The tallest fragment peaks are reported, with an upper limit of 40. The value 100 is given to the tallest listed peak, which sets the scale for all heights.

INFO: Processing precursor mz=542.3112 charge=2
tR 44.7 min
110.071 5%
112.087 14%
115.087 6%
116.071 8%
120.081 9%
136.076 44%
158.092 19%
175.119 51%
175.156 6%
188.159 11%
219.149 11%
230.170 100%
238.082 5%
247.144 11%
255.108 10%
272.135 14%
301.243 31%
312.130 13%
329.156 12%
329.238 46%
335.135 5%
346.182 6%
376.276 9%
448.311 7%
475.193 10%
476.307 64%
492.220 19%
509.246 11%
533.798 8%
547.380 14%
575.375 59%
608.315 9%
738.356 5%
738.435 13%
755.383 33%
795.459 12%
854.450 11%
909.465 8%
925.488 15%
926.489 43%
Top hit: (tmt)-VFVYGNR [99%]
Modified residues: a TMT 6/10/11-plex tag on the N-terminus; Elemental formula: C48[13C]4H79N12[15N]O12; Share of listed intensity explained: 80%; Cleavages seen: 6 of 6; Observed mass: 1082.608 Da; Order not shown by the fragments: none
Peak annotations: {"imm(R-NH3)": 112.09, "imm(F)": 120.08, "imm(Y)": 136.08, "y1-NH3": 158.09, "y1": 175.12, "FV-CO internal": 219.15, "whole tag": 230.17, "FV internal": 247.14, "y2-NH3": 272.14, "a1": 301.24, "y3-NH3": 329.16, "b1": 329.24, "YGN internal": 335.14, "y3": 346.18, "a2": 448.31, "b2": 476.31, "y4-NH3": 492.22, "y4": 509.25, "precursor-NH3++": 533.80, "a3": 547.38, "b3": 575.38, "y5": 608.32, "y6-NH3": 738.36, "b4": 738.44, "y6": 755.38, "b5": 795.46}

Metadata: Peptides were produced with trypsin as the protease.